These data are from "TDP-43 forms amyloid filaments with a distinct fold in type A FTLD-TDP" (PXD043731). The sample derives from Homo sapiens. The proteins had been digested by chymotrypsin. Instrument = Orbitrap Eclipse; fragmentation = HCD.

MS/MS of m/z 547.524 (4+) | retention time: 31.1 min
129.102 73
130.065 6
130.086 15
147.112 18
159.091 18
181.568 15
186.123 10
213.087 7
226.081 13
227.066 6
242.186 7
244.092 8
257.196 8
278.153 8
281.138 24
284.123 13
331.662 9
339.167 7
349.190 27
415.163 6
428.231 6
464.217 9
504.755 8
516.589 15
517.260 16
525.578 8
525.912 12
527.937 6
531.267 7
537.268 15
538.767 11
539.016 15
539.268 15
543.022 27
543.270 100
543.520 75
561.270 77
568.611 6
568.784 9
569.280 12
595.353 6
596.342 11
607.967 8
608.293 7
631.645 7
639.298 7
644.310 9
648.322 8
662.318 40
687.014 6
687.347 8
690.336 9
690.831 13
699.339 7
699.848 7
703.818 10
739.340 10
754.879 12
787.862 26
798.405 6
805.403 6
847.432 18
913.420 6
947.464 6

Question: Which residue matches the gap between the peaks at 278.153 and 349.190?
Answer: Between the peaks lies a gap of 71.037, matching alanine (A), for which the residue mass is 71.037.

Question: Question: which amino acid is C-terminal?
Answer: Lysine, written K.

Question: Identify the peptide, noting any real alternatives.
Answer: QDIKKPAEDEWGKTPDAMK
Assignment confidence: secure, 99%

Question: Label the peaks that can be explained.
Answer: 129.102 = y1-H2O, 130.086 = y1-NH3, 147.112 = y1, 159.091 = W immonium, 186.123 = internal GK, 213.087 = internal PD, 226.081 = b2-H2O, 227.066 = b2-NH3, 242.186 = internal IK, 244.092 = b2, 257.196 = internal KK, 278.153 = y2, 281.138 = y5(2+), 284.123 = internal PDA, 331.662 = y6(2+), 339.167 = b3-H2O, 349.190 = y3, 415.163 = internal PDAM, 464.217 = y4, 504.755 = b9-NH3(2+), 517.260 = y9(2+), 525.578 = y14(3+), 525.912 = y14(3+) M+1, 543.022 = parent-H2O(4+), 543.270 = parent-NH3(4+), 543.520 = parent-NH3(4+) M+1, 561.270 = y5, 568.784 = b10-H2O(2+), 569.280 = b10-NH3(2+), 595.353 = b5-H2O, 596.342 = b5-NH3, 639.298 = y11(2+), 644.310 = y6-H2O, 662.318 = y6, 687.014 = y18(3+), 687.347 = y18(3+) M+1, 690.336 = b12-H2O(2+), 690.831 = b12-NH3(2+), 699.339 = b12(2+), 703.818 = y12(2+), 739.340 = y13(2+), 754.879 = b13-NH3(2+), 787.862 = y14(2+), 805.403 = b14-NH3(2+), 847.432 = y8

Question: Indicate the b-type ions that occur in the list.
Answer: b2 and b12.

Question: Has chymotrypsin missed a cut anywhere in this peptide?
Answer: Yes, 1: after W11.

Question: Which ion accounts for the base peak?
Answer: The peak at m/z 543.270 is the ion parent-NH3(4+), which here means the whole peptide after loss of ammonia.

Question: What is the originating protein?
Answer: Ferritin light chain (FTL, P02792), residues 80 to 98.